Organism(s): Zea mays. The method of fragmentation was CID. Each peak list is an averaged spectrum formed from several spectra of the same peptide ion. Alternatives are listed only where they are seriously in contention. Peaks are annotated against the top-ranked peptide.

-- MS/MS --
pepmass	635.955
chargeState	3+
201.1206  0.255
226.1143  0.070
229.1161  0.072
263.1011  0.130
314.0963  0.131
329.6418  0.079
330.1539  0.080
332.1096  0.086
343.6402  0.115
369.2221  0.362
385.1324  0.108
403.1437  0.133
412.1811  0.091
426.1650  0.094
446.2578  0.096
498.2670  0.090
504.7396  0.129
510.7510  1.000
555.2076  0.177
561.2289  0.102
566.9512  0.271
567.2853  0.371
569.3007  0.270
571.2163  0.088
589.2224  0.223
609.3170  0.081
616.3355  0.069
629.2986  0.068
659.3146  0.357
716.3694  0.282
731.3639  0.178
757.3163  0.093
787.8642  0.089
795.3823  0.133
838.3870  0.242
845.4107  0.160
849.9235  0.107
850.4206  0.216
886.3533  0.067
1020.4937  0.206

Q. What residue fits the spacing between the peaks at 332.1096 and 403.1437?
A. It works out to 71.0341, which fits alanine (A) (residue mass 71.0371).

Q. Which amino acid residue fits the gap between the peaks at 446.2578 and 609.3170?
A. Measured gap 163.0592 versus residue mass 163.0633: a match to tyrosine (Y).

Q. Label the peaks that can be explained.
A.
226.1143,internal PQ
314.0963,b3-H2O
332.1096,b3
385.1324,b4-H2O
403.1437,b4
412.1811,internal PQDA
446.2578,y4
510.7510,y9 2+
561.2289,a5
571.2163,b5-H2O
589.2224,b5
609.3170,y5
659.3146,y12 2+
757.3163,b7
787.8642,y14 2+
795.3823,y7
886.3533,b8
1020.4937,y9

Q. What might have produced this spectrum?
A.
- ESDAWPAEPQDAYGLEK (very high, 99%)

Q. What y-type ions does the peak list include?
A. y4, y5, y7, y9, y12 and y14.

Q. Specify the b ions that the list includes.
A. b3, b4, b5, b7 and b8.